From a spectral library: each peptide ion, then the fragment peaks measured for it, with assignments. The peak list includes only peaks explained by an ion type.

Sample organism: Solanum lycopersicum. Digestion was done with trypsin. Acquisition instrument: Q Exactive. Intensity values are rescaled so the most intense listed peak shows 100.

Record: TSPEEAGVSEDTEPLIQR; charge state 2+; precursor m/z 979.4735
1187.580 (100) <y10>
1343.676 (64) <y12>
356.144 (58) <int. PEE>
626.400 (53) <y5>
1414.722 (39) <y13>
856.489 (33) <y7>
227.103 (28) <int. PE>
427.184 (15) <int. PEEA>
1100.564 (13) <y9>
199.108 (13) <int. PE-CO>
1286.675 (13) <y11>
885.445 (11) <y16²⁺>
971.513 (11) <y8>
771.361 (10) <b8>
Match confidence: almost certain